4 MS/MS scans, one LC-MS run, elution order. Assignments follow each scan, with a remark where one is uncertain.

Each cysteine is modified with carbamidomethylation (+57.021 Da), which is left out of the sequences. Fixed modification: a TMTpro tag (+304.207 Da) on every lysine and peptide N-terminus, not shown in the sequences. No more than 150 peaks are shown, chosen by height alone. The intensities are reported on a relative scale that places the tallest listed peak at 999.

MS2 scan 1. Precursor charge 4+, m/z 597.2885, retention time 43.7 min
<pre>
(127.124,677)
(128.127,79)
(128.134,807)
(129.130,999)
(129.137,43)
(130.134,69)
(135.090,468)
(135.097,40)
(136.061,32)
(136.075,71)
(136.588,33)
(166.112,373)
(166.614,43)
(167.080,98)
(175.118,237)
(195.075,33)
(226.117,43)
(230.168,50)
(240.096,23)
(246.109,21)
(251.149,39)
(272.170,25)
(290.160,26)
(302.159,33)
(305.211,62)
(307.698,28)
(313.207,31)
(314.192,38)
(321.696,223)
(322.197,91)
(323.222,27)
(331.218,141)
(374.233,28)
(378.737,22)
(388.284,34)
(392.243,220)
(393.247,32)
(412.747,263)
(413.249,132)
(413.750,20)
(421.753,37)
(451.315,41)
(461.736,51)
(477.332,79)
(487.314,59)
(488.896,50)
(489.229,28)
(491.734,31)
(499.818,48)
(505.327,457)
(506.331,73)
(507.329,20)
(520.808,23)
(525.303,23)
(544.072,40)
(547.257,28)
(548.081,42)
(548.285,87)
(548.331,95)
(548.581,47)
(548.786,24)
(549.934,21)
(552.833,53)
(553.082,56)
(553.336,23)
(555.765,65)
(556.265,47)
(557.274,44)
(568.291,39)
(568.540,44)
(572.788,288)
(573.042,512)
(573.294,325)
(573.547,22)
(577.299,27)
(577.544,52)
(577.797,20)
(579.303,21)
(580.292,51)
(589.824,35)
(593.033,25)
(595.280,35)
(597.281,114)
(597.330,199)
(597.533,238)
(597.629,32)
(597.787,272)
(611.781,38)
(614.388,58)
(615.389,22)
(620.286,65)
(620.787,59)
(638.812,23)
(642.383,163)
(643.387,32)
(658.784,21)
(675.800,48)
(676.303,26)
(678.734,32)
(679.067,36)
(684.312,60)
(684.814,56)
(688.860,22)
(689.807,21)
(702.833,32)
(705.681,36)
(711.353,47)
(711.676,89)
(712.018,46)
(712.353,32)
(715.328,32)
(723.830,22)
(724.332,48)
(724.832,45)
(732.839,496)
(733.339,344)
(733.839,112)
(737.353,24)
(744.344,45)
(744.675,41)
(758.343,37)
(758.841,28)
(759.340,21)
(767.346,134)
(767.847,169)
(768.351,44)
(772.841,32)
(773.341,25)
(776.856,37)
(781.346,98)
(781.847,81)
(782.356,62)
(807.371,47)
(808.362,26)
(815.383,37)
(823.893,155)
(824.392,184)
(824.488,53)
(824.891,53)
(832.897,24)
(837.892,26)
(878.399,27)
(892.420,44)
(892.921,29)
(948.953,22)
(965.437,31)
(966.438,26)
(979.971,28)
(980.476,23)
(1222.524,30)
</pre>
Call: SLHLS[+79.9663]PQEQSASYQDRR
Confidence: very high
Bond coverage: 11 of 16
Organism: Homo sapiens
Order not shown by the fragments: L4-S5, S10-A11, S12-D15
Ions assigned: 127.124 tag reporter; 128.127 tag reporter; 128.134 tag reporter; 129.130 tag reporter; 129.137 tag reporter; 130.134 tag reporter; 136.075 imm Y; 166.112 y2 2+; 166.614 y2 2+ 13C; 175.118 y1; 226.117 int(PQ); 246.109 int(SAS); 251.149 int(LH); 305.211 whole tag; 313.207 y2-H2O; 314.192 y2-NH3; 321.696 b3 2+; 322.197 b3 2+ 13C; 331.218 y2; 392.243 b1; 393.247 b1 13C; 412.747 b5-H3PO4 2+; 413.249 b5-H3PO4 2+ 13C; 413.750 b5-H3PO4 2+ 13C2; 461.736 b5 2+; 477.332 a2; 487.314 b2-H2O; 488.896 y12 3+; 489.229 y12 3+ 13C; 491.734 y8 2+; 505.327 b2; 506.331 b2 13C; 507.329 b2 13C2; 525.303 b7-H3PO4 2+; 555.765 y9 2+; 556.265 y9 2+ 13C; 572.788 precursor-H3PO4 4+; 573.042 precursor-H3PO4 4+ 13C; 573.294 precursor-H3PO4 4+ 13C2; 573.547 precursor-H3PO4 4+ 13C3; 589.824 b8-H3PO4 2+; 593.033 precursor-NH3 4+; 614.388 a3; 615.389 a3 13C; 620.286 y10 2+; 620.787 y10 2+ 13C; 638.812 b8 2+; 642.383 b3; 643.387 b3 13C; 675.800 y11-NH3 2+; 676.303 y11-NH3 2+ 13C; 684.312 y11 2+; 684.814 y11 2+ 13C; 723.830 y12-H2O 2+; 724.332 y12-NH3 2+; 724.832 y12-NH3 2+ 13C; 732.839 y12 2+; 733.339 y12 2+ 13C; 733.839 y12 2+ 13C2; 737.353 b10-H2O 2+; 767.346 y13-H3PO4 2+; 767.847 y13-H3PO4 2+ 13C; 768.351 y13-H3PO4 2+ 13C2; 807.371 y6-NH3; 823.893 y14-H3PO4 2+; 824.392 y6; 824.488 b5-H3PO4; 878.399 y7-NH3; 892.420 y15-H3PO4 2+; 892.921 y15-H3PO4 2+ 13C; 965.437 y8-NH3; 966.438 y8-NH3 13C

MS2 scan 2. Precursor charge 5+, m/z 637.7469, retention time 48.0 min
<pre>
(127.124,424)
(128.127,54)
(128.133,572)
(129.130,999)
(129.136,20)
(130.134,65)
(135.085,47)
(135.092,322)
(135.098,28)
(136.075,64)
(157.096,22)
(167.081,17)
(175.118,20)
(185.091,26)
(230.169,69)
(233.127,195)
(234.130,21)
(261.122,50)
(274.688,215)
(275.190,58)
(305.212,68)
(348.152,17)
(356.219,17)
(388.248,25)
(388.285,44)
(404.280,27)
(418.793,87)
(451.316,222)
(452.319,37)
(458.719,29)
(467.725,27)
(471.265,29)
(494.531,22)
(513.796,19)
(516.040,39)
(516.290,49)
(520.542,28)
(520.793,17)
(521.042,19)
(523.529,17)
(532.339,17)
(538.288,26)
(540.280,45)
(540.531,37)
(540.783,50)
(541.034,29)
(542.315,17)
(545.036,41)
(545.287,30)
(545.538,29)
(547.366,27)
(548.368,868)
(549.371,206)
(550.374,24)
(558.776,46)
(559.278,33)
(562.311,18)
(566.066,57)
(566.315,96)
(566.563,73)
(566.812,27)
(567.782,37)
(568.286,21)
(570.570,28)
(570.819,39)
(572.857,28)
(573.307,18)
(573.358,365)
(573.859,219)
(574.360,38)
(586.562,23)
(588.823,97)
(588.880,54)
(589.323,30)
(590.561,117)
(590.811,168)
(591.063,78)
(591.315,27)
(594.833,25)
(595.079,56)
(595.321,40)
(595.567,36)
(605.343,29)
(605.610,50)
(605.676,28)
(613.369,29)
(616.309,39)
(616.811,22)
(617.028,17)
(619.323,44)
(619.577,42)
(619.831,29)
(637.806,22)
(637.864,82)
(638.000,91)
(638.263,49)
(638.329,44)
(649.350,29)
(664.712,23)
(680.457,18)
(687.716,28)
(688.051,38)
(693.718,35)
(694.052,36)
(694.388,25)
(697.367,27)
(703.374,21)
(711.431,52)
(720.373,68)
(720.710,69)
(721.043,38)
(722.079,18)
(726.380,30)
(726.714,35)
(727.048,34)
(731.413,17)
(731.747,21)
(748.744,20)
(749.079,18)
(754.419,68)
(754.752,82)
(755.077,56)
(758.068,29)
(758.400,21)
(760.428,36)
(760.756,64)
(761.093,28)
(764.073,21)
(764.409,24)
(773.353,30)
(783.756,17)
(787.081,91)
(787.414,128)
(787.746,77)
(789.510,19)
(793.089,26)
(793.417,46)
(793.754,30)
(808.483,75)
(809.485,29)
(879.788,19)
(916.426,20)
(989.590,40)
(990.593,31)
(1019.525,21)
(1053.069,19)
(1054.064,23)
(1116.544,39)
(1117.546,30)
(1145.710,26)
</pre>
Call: VKPET[+79.9663]PPRQSHSGSISPYPK
Confidence: moderate
Could also be: VKPETPPRQSHSGSIS[+79.9663]PYPK - very low
Organism: Homo sapiens
Ions assigned for the first candidate: 127.124 tag reporter; 128.127 tag reporter; 128.133 tag reporter; 129.130 tag reporter; 129.136 tag reporter; 130.134 tag reporter; 136.075 imm Y; 274.688 y2 2+; 275.190 y2 2+ 13C; 305.212 whole tag; 348.152 int(SPY); 356.219 y3 2+; 404.280 b1; 418.793 b2 2+; 451.316 y1; 452.319 y1 13C; 548.368 y2; 549.371 y2 13C; 550.374 y2 13C2; 573.358 b5-H3PO4 2+; 573.859 b5-H3PO4 2+ 13C; 574.360 b5-H3PO4 2+ 13C2; 649.350 b11 3+; 697.367 b13 3+; 711.431 y3; 726.380 b14 3+; 726.714 b14 3+ 13C; 727.048 b14 3+ 13C2; 764.073 b15 3+; 764.409 b15 3+ 13C; 793.089 b16 3+; 793.417 b16 3+ 13C; 793.754 b16 3+ 13C2; 808.483 y4; 809.485 y4 13C; 879.788 b18 3+; 1145.710 b5-H3PO4

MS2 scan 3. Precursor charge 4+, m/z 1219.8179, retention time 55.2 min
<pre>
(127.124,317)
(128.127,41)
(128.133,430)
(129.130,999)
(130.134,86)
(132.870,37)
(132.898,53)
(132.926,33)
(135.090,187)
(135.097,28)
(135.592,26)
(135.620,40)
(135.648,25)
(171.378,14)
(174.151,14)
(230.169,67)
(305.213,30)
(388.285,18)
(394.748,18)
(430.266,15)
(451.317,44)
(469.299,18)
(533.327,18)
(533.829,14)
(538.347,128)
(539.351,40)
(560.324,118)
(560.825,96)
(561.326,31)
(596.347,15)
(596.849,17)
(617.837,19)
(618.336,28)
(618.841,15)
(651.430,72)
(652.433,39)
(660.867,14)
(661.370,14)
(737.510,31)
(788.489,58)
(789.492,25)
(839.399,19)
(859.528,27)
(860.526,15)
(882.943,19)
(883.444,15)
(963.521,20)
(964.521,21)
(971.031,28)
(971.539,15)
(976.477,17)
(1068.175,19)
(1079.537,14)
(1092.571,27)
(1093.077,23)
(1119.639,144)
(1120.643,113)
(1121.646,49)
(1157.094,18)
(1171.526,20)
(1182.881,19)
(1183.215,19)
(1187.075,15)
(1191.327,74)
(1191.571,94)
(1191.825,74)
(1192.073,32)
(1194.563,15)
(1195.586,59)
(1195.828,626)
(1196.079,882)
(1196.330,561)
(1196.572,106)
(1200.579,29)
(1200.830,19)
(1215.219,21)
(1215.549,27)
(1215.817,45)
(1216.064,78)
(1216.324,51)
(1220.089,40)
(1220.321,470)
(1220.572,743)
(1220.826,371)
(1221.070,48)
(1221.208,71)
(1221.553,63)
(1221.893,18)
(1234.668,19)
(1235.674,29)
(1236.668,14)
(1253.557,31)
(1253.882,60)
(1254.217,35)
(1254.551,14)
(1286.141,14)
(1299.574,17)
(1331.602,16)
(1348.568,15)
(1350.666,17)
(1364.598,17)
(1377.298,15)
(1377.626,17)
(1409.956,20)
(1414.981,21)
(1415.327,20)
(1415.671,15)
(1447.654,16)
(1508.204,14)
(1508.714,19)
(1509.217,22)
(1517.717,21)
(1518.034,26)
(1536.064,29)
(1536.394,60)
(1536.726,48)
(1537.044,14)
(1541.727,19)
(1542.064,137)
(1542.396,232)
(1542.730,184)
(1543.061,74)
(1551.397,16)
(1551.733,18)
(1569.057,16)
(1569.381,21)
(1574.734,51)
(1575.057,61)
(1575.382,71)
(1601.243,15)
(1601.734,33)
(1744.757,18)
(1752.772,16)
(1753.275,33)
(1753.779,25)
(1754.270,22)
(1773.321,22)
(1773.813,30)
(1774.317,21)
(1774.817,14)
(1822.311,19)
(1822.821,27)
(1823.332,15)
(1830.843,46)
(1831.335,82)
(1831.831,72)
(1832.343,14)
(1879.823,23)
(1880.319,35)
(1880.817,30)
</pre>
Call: KAEQGS[+79.9663]EEEGEGEEEEEEGGESKADDPYAHLSK
Confidence: high
Bond coverage: 10 of 32
Organism: Homo sapiens
Order not shown by the fragments: A2-E3, G5-D25, P27-Y28
Ions assigned: 127.124 tag reporter; 128.127 tag reporter; 128.133 tag reporter; 129.130 tag reporter; 130.134 tag reporter; 305.213 whole tag; 394.748 y4 2+; 430.266 y5 2+; 451.317 y1; 469.299 b3 2+; 533.327 b4 2+; 533.829 b4 2+ 13C; 538.347 y2; 539.351 y2 13C; 560.324 y7 2+; 560.825 y7 2+ 13C; 561.326 y7 2+ 13C2; 596.347 b6-H3PO4 2+; 596.849 b6-H3PO4 2+ 13C; 617.837 y8 2+; 618.336 y8 2+ 13C; 618.841 y8 2+ 13C2; 651.430 y3; 652.433 y3 13C; 660.867 b7-H3PO4 2+; 661.370 b7-H3PO4 2+ 13C; 737.510 b1; 788.489 y4; 789.492 y4 13C; 859.528 y5; 860.526 y5 13C; 882.943 b11-H3PO4 2+; 883.444 b11-H3PO4 2+ 13C; 1119.639 y7; 1120.643 y7 13C; 1121.646 y7 13C2; 1234.668 y8; 1235.674 y8 13C; 1236.668 y8 13C2

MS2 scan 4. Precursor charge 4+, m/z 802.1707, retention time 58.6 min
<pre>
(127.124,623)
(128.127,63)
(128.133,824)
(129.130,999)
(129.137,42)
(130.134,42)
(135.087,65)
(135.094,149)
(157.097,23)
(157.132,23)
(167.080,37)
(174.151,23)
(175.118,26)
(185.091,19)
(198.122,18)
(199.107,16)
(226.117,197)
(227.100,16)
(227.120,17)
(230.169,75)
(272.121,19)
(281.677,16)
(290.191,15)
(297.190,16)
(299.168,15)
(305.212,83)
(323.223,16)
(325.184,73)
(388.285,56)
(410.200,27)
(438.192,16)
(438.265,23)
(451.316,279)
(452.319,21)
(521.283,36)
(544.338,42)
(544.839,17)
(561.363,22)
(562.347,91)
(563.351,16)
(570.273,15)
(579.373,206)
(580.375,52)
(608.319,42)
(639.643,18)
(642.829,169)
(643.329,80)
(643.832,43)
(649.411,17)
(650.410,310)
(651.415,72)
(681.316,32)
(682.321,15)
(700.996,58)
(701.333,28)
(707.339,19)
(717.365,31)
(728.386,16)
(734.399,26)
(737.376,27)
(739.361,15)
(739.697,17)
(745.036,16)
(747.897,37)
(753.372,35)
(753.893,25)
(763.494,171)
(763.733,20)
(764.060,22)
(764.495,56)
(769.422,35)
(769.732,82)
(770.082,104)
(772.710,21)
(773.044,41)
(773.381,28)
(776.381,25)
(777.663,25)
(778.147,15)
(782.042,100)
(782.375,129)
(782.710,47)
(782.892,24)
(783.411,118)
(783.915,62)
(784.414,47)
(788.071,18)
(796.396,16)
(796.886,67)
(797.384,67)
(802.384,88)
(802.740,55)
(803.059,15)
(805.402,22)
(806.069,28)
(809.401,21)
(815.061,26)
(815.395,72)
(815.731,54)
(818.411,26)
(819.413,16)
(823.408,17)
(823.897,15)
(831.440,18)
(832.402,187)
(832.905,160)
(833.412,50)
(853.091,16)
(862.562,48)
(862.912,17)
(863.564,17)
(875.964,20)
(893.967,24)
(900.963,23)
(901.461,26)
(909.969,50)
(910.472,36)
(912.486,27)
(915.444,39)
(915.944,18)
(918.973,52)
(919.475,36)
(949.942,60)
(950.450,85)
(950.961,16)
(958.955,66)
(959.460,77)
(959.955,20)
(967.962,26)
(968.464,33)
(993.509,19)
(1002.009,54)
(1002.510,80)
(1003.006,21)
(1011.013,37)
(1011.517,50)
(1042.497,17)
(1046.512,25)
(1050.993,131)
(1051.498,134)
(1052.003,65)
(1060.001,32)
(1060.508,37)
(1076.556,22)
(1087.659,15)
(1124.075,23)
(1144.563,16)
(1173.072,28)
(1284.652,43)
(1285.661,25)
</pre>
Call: TDSQSVRHS[+79.9663]PIAPSSPSPQVLAQK
Confidence: high
Bond coverage: 13 of 23
Organism: Homo sapiens
Order not shown by the fragments: T1-D2, Q4-S5, V6-I11, P13-S15, P16-S17
Ions assigned: 127.124 tag reporter; 128.127 tag reporter; 128.133 tag reporter; 129.130 tag reporter; 129.137 tag reporter; 130.134 tag reporter; 157.097 int(PS-CO); 167.080 int(PS-H2O); 185.091 int(PS); 198.122 int(PQ-CO); 226.117 int(PQ); 227.120 int(PQ) 13C; 272.121 int(PSS); 281.677 y2-NH3 2+; 290.191 y2 2+; 305.212 whole tag; 325.184 int(PQV); 410.200 int(PSPQ); 438.265 int(PQVL); 451.316 y1; 452.319 y1 13C; 521.283 b2; 544.338 y7 2+; 544.839 y7 2+ 13C; 561.363 y2-H2O; 562.347 y2-NH3; 563.351 y2-NH3 13C; 579.373 y2; 580.375 y2 13C; 608.319 b3; 642.829 b9-H3PO4 2+; 643.329 b9-H3PO4 2+ 13C; 643.832 b9-H3PO4 2+ 13C2; 650.410 y3; 651.415 y3 13C; 739.361 b18 3+; 739.697 b18 3+ 13C; 747.897 b11-H3PO4 2+; 763.494 y4; 764.495 y4 13C; 782.042 b19 3+; 782.375 b19 3+ 13C; 782.710 b19 3+ 13C2; 783.411 b12-H3PO4 2+; 783.915 b12-H3PO4 2+ 13C; 784.414 b12-H3PO4 2+ 13C2; 796.886 b11 2+; 797.384 b11 2+ 13C; 805.402 b5-H2O; 815.061 b20 3+; 815.395 b20 3+ 13C; 815.731 b20 3+ 13C2; 823.408 b5; 823.897 b12-NH3 2+; 832.402 b12 2+; 832.905 b12 2+ 13C; 833.412 b12 2+ 13C2; 862.562 y5; 863.564 y5 13C; 915.444 b14-H2O 2+; 915.944 b14-H2O 2+ 13C; 918.973 b15-H3PO4 2+; 919.475 b15-H3PO4 2+ 13C; 958.955 b15-H2O 2+; 959.460 b15-H2O 2+ 13C; 959.955 b15-H2O 2+ 13C2; 967.962 b15 2+; 968.464 b15 2+ 13C; 1011.013 b17-H3PO4 2+; 1011.517 b17-H3PO4 2+ 13C; 1050.993 b17-H2O 2+; 1051.498 b17-H2O 2+ 13C; 1052.003 b17-H2O 2+ 13C2; 1060.001 b17 2+; 1060.508 b17 2+ 13C; 1087.659 y7; 1284.652 b9-H3PO4; 1285.661 b9-H3PO4 13C

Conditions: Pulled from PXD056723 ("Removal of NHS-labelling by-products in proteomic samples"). Species listed for the study: Homo sapiens and Bos taurus. Conditions of this sample: strain: Expi293; material: cell line tryptic peptides; treatment: pooled quench conditions; extract: phosphopeptide enriched (Zr IMAC); pooled channels: Tris, hydroxylamine, methylamine quench. Protease: trypsin. The fragmentation method was HCD, and the measurements were made on Orbitrap Ascend.